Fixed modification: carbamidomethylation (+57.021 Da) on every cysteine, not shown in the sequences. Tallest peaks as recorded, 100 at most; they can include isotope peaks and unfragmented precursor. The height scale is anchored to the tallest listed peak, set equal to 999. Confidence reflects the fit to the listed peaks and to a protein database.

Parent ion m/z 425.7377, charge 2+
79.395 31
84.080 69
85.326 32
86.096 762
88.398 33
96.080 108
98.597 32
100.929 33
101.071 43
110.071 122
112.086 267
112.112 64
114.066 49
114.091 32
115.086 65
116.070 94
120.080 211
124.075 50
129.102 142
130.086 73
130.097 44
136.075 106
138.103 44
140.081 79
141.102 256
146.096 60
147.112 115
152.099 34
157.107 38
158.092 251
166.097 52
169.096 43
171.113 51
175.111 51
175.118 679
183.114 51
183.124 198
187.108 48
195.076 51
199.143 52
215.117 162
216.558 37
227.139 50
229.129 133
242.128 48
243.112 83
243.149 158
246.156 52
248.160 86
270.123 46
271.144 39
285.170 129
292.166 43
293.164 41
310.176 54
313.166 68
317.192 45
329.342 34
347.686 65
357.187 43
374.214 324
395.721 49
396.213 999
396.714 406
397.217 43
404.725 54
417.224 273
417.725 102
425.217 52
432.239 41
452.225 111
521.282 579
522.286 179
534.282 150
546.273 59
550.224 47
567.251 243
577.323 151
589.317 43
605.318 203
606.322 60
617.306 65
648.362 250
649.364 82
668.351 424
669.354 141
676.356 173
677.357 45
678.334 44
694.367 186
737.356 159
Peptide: (+26.02)-RFFGAAR
How sure: 90%
PTMs: an acetaldehyde adduct on the N-terminus; Precursor error: -0.1 ppm; Explained intensity: 44%; Bonds covered: 6 of 6; Organism: Prevotella intermedia; Order taken from the database: none
Marked peaks: y1 +R at 175.118; y2 +A at 246.156; y3 +A at 317.192; y4 +G at 374.214; y5 +F at 521.282; y6 +F at 668.351; b1 +(+26.02)-R at 183.124; b4 +FFG at 534.282; b5 +A at 605.318; b6 +A at 676.356; y1-H2O at 157.107; y1-NH3 at 158.092; y2-NH3 at 229.129; y4-NH3 at 357.187; b2-NH3 at 313.166; a5 at 577.323; a6 at 648.362; precursor-NH3²⁺ at 417.224; Imm-R-NH3 at 112.086; Imm-F at 120.080; precursor-NH3²⁺ isotope at 417.725; y5 isotope at 522.286; b5 isotope at 606.322; a6 isotope at 649.364; y6 isotope at 669.354; b6 isotope at 677.357

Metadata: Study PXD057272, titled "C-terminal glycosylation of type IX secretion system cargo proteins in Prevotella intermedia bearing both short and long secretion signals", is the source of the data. The analysed material came from Prevotella intermedia ATCC 25611 = DSM 20706. Experimental condition: strain: ATCC 25611; medium: brain-heart infusion and tryptic soy broth with hemin, vitamin K and cysteine; time: 24 h growth. The digest was prepared with trypsin. Run on Orbitrap Fusion Lumos.